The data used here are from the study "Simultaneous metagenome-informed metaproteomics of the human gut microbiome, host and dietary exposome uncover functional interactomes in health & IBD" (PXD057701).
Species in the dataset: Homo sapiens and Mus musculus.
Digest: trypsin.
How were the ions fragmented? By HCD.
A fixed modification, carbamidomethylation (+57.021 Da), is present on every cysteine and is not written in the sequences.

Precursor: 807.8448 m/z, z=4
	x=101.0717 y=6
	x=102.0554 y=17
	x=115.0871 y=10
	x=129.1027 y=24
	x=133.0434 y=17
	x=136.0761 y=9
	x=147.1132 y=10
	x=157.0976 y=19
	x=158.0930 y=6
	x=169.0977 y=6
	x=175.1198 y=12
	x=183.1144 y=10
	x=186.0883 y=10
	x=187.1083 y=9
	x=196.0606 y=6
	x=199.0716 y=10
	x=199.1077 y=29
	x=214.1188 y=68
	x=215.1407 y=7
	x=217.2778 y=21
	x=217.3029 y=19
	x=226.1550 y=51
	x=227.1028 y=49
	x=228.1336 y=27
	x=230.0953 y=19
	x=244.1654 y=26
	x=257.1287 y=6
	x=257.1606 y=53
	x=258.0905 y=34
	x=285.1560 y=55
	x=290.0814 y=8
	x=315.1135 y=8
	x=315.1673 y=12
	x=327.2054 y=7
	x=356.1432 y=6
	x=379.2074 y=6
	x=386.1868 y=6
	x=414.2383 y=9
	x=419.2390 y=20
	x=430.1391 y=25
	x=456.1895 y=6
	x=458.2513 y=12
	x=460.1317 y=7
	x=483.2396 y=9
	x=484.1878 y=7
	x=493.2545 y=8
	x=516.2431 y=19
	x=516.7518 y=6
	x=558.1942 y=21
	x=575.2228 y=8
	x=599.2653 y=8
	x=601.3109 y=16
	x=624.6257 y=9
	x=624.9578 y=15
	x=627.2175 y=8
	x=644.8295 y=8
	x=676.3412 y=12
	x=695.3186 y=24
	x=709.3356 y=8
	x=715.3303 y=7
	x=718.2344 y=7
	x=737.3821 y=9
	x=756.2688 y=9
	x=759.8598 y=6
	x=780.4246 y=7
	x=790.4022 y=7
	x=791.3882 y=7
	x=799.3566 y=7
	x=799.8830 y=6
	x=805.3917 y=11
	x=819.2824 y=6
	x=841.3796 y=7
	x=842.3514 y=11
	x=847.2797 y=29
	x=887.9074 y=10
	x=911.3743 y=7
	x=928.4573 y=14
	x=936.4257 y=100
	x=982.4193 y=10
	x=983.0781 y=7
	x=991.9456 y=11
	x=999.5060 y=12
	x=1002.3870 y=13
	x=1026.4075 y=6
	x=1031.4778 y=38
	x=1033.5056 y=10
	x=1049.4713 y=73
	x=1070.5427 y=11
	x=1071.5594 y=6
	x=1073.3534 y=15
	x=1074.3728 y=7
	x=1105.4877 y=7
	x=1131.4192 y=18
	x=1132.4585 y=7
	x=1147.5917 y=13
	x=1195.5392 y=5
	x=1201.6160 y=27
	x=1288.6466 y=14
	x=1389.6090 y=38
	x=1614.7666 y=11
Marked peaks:
ion	m/z
y1	175.1198
y3	419.2390
y5	676.3412
y6	805.3917
y8	1031.4778
y8(2+)	516.2431
y11	1389.6090
y11(2+)	695.3186
y13	1614.7666
y14(2+)	887.9074
y15(2+)	936.4257
y15(3+)	624.6257
y17(2+)	1049.4713
b2	157.0976
b3	214.1188
b4	285.1560
b7	599.2653
b9	842.3514
b10	1002.3870
b11	1131.4192
y1-NH3	158.0930
y13-NH3(2+)	799.3566
y16-H2O(2+)	991.9456
y18-NH3(2+)	1105.4877
b17-H2O(2+)	911.3743
a2	129.1027
a4	257.1606
internal GGA	186.0883
internal PGC	315.1135
internal EPE	356.1432
internal CPK	386.1868
internal PGCD	430.1391
internal PCTP	456.1895
internal PCPK	483.2396
internal PEPC	484.1878
internal PEPCPK	709.3356
internal PGCDQC	718.2344
immonium Q	101.0717
immonium E	102.0554
immonium C(cam)	133.0434
y15(3+)+i	624.9578
Rank 1: VGGAPGCDQCEPEPCPKPCTPEEQEPFR - 0.99
Mods: only the fixed ones; Formula: C133H202N38O48S4; Theoretical neutral mass: 3227.3417 Da; Backbone bonds with an ion: 16 of 27; Species: Mus musculus; Neutral mass: 3227.350 Da; Order not shown by the fragments: V1-G2, P5-C7, D8-Q9, P12-E13, P16-K17, P18-T20, P21-E22, Q24-E25, P26-F27